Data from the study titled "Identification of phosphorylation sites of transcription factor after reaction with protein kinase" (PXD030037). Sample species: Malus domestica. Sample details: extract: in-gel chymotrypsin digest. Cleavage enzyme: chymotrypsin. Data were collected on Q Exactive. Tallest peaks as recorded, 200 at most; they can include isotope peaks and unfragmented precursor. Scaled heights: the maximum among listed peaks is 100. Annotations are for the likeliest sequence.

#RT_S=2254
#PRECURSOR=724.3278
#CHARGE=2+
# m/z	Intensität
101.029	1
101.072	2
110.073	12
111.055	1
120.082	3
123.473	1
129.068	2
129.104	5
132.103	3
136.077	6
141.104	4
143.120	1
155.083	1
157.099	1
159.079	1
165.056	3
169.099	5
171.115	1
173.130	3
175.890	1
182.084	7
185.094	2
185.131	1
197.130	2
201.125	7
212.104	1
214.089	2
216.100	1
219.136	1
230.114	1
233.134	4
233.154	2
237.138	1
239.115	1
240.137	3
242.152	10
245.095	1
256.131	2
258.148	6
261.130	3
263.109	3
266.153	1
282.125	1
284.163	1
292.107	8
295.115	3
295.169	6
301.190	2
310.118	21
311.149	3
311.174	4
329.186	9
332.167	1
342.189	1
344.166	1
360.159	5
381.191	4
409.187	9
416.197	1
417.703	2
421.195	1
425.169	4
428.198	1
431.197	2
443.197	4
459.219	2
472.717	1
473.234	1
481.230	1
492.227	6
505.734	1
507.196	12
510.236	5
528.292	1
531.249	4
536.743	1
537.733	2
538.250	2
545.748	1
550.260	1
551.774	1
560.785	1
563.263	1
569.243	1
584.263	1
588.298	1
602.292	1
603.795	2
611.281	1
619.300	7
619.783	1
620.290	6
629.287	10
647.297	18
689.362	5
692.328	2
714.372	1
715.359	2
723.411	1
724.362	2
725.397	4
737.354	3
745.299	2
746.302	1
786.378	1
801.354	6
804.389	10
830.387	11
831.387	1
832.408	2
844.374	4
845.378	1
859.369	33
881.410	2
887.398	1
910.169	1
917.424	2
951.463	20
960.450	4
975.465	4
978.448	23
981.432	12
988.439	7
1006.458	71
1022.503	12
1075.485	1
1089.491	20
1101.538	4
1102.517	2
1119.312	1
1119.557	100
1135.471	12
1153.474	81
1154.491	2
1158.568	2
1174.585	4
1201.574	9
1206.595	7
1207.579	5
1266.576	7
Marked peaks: 182.084: y1 | 295.169: y2 | 801.354: y6 | 310.118: b3 | 409.187: b4 | 510.236: b5 | 647.297: b6 | 859.369: b8 | 1006.458: b9 | 1153.474: b10 | 1266.576: b11 | 737.354: y6-CH4SO | 975.465: y8-CH4SO | 292.107: b3-H2O | 492.227: b5-H2O | 629.287: b6-H2O | 421.195: b8-H2O²⁺ | 988.439: b9-H2O | 1089.491: b10-CH4SO | 1135.471: b10-H2O | 282.125: a3 | 381.191: a4 | 619.300: a6 | 831.387: a8 | 978.448: a9 | 692.328: p-CH4SO²⁺ | 173.130: internal VT-CO | 201.125: internal VT | 233.134: internal M(ox)L-CO | 237.138: internal HV | 239.115: internal TH | 261.130: internal M(ox)L | 295.115: internal FM(ox) | 360.159: internal PDF | 507.196: internal PDFM(ox) | 110.073: immonium H | 120.082: immonium F | 136.077: immonium Y
Possible identities: {"GDHVTHPDFM(ox)LY": "secure"}
Mods: oxidation on M10
Precursor mass error: +11.9 ppm
Backbone bonds with an ion: 8 of 11
Termini: one end was not made by the enzyme